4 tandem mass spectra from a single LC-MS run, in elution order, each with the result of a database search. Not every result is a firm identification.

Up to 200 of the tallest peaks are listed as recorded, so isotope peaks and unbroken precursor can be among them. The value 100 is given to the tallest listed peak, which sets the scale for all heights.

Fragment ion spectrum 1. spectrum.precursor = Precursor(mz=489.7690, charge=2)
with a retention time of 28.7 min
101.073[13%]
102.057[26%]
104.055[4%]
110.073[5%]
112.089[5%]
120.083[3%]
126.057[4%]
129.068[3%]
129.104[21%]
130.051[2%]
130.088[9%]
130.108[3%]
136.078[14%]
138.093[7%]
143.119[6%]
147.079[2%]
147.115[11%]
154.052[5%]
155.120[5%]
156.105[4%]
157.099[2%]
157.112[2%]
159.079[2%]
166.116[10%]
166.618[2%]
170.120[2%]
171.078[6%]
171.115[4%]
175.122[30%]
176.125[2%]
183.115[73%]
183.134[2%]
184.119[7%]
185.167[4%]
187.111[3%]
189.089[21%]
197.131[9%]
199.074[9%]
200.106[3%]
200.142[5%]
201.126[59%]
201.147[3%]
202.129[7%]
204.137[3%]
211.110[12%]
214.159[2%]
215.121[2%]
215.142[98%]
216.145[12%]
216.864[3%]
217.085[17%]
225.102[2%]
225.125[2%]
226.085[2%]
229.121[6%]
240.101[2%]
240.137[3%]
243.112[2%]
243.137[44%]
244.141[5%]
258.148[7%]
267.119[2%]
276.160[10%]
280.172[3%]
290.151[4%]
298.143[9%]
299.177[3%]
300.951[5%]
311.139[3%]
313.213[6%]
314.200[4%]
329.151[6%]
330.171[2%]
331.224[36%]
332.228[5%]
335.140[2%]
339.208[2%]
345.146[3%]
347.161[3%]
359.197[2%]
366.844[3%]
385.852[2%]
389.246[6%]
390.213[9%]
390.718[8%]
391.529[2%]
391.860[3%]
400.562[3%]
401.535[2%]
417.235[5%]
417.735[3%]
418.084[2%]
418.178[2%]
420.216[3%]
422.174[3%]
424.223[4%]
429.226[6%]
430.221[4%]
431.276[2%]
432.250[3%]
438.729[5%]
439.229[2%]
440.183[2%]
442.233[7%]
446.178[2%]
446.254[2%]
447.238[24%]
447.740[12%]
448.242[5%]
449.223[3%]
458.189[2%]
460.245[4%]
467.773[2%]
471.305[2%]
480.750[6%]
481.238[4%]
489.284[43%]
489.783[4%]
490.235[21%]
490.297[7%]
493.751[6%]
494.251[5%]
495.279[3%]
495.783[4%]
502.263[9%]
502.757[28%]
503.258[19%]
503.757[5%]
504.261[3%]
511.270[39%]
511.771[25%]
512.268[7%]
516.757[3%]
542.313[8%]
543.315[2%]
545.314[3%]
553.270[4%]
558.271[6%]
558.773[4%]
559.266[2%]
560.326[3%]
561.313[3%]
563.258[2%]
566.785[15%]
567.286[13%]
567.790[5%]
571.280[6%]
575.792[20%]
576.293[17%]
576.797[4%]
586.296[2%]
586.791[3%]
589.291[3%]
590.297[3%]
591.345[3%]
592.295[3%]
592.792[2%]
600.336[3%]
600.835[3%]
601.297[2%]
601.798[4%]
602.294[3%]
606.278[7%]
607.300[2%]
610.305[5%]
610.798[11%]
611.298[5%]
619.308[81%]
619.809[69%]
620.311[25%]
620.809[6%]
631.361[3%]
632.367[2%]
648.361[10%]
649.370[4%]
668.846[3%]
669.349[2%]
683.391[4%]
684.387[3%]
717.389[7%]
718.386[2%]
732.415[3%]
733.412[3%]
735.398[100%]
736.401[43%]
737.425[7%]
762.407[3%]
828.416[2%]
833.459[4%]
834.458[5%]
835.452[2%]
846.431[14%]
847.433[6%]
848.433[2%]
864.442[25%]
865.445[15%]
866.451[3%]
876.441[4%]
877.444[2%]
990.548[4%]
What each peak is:
147.115,y1
276.160,y2
389.246,y3
591.345,y5
648.361,y6
735.398,y7
864.442,y8
243.137,b2
330.171,b3
589.291,b6
129.104,y1-18
130.088,y1-17
258.148,y2-18
717.389,y7-18
359.197,y7-18^2+
846.431,y8-18
225.125,b2-18
571.280,b6-18
215.142,a2
480.750,precursor-17^2+
347.161,int. SGTT
102.057,E immonium
130.108,y1-18 13C
216.145,a2 13C
244.141,b2 13C
590.297,b6 13C
649.370,y6 13C
718.386,y7-18 13C
736.401,y7 13C
847.433,y8-18 13C
848.433,y8-18 13C2
865.445,y8 13C
866.451,y8 13C2
Call: LESGTTLEK at M+1 (99%)
Matched intensity: 29%

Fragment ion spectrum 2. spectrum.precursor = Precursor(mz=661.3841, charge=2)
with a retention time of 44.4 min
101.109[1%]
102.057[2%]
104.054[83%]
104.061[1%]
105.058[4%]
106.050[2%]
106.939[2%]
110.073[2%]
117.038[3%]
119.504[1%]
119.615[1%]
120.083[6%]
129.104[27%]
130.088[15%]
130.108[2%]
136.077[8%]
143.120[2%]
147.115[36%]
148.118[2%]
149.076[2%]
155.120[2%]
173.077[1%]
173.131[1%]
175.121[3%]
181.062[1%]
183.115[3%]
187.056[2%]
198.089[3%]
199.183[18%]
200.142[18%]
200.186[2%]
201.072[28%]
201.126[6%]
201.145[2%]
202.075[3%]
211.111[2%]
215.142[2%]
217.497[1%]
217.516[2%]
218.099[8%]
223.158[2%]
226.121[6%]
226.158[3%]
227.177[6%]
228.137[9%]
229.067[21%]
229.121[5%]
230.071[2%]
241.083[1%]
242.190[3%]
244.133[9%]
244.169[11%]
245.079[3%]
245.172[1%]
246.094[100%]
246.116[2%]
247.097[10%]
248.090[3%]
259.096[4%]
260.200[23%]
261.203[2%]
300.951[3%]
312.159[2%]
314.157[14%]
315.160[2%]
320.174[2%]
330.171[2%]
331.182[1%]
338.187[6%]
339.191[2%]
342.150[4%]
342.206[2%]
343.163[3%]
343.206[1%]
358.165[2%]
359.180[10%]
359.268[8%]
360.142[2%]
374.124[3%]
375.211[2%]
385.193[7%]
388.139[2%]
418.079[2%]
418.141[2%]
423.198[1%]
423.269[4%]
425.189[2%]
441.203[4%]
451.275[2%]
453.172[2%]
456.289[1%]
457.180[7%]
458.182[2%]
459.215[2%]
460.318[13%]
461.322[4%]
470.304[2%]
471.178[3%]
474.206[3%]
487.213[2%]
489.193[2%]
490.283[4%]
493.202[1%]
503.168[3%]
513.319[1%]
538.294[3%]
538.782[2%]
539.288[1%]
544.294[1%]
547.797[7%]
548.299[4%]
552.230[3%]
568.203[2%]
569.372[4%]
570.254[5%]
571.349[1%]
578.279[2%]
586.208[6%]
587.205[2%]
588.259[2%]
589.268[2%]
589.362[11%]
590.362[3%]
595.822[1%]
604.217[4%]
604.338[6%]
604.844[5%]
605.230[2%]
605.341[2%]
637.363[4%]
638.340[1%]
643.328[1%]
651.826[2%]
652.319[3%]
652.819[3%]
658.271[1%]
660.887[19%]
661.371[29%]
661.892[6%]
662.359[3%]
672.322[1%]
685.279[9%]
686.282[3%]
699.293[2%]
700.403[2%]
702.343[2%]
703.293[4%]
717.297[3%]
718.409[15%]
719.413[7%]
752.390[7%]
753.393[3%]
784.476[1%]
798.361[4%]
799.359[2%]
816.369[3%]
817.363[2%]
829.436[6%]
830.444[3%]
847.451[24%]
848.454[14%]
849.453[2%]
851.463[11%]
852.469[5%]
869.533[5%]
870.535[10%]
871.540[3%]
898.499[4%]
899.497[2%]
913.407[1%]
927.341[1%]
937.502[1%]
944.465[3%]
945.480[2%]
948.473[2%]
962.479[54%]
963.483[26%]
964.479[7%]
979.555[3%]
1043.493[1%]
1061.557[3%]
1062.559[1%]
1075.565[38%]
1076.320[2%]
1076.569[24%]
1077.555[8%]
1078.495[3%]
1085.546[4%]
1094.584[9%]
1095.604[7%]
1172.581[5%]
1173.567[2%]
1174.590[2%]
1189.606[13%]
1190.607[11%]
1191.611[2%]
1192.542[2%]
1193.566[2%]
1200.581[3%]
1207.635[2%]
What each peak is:
147.115,y1
260.200,y2
423.269,y3
538.294,y4
637.363,y5
752.390,y6
851.463,y7
979.555,y8
490.283,y8^2+
1094.584,y9
547.797,y9^2+
604.338,y10^2+
227.177,b2
342.206,b3
470.304,b4
569.372,b5
898.499,b8
1061.557,b9
129.104,y1-18
130.088,y1-17
242.190,y2-18
1077.555,y9-17
595.822,y10-17^2+
199.183,a2
101.109,K immonium
136.077,Y immonium
130.108,y1-18 13C
148.118,y1 13C
200.186,a2 13C
261.203,y2 13C
548.299,y9^2+ 13C
604.844,y10^2+ 13C
605.341,y10^2+ 13C2
753.393,y6 13C
852.469,y7 13C
899.497,b8 13C
1062.559,b9 13C
Call: ILDKVDVDYIK at M+1 (99%)
Matched intensity: 20%

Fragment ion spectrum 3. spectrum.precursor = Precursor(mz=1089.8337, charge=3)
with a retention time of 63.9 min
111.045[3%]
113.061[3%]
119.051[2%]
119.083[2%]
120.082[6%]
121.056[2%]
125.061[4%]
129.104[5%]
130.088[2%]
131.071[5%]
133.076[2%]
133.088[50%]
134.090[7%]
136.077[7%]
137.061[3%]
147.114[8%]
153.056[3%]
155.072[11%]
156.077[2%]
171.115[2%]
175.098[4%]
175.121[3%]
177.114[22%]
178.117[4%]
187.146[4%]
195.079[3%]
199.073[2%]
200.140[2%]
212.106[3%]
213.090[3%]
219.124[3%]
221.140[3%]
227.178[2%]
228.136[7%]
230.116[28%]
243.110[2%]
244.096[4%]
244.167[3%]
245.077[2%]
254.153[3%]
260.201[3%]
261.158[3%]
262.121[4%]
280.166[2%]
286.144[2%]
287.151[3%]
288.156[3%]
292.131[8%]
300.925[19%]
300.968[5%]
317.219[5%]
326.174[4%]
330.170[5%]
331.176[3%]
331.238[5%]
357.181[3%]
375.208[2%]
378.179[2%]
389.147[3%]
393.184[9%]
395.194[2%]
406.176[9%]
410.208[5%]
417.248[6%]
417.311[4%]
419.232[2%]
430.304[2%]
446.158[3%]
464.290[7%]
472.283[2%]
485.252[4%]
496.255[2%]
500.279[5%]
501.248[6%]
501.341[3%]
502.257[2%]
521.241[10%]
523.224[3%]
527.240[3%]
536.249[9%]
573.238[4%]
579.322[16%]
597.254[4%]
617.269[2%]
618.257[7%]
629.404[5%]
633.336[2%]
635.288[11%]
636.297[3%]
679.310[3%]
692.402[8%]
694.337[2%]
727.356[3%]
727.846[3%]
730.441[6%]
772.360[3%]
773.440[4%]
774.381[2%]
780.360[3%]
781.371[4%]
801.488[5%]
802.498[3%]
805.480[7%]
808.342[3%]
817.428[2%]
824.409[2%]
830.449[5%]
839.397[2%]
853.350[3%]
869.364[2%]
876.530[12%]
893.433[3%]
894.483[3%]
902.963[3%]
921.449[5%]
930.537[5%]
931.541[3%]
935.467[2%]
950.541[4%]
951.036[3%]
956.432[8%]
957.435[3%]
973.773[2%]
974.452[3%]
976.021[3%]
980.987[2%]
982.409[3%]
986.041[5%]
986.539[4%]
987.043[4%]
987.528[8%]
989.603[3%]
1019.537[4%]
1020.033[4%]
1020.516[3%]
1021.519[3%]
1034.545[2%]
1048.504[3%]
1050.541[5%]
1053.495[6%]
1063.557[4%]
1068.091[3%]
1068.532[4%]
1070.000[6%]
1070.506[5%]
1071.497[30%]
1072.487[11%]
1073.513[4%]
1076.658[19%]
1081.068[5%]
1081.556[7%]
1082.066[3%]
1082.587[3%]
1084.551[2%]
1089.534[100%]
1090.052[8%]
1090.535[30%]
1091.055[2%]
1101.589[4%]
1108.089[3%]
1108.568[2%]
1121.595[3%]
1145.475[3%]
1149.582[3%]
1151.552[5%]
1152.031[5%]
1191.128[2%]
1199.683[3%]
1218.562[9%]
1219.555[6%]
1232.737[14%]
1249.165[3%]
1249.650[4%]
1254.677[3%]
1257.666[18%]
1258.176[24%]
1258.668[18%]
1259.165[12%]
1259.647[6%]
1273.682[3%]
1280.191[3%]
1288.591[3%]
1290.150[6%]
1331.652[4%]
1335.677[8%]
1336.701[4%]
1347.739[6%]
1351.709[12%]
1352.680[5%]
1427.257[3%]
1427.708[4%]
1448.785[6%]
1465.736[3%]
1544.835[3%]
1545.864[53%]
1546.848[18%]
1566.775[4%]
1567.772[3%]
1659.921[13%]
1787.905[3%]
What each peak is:
147.114,y1
261.158,y3
485.252,y5
772.360,y8
1071.497,y10
536.249,y10^2+
1218.562,y11
1331.652,y12
1070.000,y19^2+
228.136,b2
357.181,b3
853.350,b7
129.104,y1-18
130.088,y1-17
292.131,y6-17^2+
956.432,y9-18
527.240,y10-18^2+
200.140,a2
120.082,F immonium
136.077,Y immonium
957.435,y9-18 13C
1070.506,y19^2+ 13C
Call: INESDMYLYPDLSTFM(+15.99)IFPW(+15.99)ATDSHGGK (35%)

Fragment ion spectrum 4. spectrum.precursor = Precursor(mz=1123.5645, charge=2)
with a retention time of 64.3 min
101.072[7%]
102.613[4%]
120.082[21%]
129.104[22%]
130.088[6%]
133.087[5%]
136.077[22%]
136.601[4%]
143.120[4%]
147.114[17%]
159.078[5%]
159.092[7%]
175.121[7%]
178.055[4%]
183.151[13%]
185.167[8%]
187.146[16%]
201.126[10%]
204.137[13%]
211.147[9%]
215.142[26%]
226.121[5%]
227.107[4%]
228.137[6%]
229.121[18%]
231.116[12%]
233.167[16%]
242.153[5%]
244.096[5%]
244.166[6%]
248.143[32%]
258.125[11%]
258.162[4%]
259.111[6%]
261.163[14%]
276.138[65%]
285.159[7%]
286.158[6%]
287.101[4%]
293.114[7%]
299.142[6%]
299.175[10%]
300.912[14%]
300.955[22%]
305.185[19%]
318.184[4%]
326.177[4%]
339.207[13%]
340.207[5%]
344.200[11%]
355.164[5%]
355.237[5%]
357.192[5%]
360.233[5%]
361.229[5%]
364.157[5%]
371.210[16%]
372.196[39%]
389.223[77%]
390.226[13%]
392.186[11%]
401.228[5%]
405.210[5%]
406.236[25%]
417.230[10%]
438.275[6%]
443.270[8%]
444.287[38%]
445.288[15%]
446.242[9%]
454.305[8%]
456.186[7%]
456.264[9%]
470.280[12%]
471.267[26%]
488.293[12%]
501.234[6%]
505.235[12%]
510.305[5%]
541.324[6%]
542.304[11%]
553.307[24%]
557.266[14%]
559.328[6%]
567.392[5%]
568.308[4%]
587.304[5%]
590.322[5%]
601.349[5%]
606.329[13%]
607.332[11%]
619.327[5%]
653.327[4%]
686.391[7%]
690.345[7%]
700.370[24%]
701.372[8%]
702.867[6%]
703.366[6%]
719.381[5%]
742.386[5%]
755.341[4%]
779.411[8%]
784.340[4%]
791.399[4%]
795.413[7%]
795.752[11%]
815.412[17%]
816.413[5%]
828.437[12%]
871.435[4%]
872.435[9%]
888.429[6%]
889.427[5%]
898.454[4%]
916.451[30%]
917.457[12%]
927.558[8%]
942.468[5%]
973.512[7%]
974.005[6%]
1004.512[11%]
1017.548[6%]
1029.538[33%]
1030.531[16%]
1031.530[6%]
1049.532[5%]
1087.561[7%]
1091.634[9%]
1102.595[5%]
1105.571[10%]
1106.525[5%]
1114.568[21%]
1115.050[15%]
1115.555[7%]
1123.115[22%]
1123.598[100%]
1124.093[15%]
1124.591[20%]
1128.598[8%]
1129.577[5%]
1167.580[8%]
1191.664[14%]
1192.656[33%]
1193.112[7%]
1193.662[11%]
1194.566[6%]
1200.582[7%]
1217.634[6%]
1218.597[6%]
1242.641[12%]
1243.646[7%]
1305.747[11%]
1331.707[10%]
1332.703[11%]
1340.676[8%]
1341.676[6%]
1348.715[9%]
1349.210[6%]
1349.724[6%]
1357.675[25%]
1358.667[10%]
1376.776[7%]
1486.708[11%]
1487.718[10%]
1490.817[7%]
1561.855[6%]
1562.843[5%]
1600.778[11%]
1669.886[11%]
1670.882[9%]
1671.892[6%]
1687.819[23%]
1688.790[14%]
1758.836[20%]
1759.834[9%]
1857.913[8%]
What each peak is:
147.114,y1
204.137,y2
305.185,y3
406.236,y4
553.307,y5
700.370,y6
815.412,y7
916.451,y8
1029.538,y9
1128.598,y10
1242.641,y11
1357.675,y12
1486.708,y13
1600.778,y14
1687.819,y15
1758.836,y16
1857.913,y17
276.138,b2
389.223,b3
488.293,b4
559.328,b5
129.104,y1-18
130.088,y1-17
258.125,b2-18
259.111,b2-17
371.210,b3-18
372.196,b3-17
470.280,b4-18
471.267,b4-17
541.324,b5-18
542.304,b5-17
871.435,b8-18
872.435,b8-17
1200.582,b11-17
101.072,a1
248.143,a2
361.229,a3
1114.568,precursor-18^2+
1115.050,precursor-17^2+
159.078,int. AS
187.146,int. LT-28
215.142,int. LT
233.167,int. FI-28
244.096,int. NE
261.163,int. FI
360.233,int. FIV
364.157,int. TDF
120.082,F immonium
390.226,b3 13C
701.372,y6 13C
816.413,y7 13C
917.457,y8 13C
1115.555,precursor-17^2+ 13C
1243.646,y11 13C
1487.718,y13 13C
1759.834,y16 13C
Call: QFIVASNEN(+0.98)NVLTDFFTTGK (90%); else QFIVASNENN(+0.98)VLTDFFTTGK (5%)
Matched intensity: 45%

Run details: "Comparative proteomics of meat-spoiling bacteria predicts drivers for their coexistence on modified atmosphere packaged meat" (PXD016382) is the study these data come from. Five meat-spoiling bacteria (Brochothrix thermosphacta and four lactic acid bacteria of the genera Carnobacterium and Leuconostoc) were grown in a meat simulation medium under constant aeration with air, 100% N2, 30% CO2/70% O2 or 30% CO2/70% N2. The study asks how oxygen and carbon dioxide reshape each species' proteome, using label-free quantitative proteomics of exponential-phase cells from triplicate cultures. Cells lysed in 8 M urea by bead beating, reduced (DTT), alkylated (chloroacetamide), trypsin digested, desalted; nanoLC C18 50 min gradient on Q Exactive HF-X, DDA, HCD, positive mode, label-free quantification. Conditions of this sample: material: bacterial cells; medium: meat simulation medium; time: exponential growth phase. Digestion of the proteins employed trypsin. For these measurements the instrument was Q Exactive HF-X and fragmentation was done by HCD.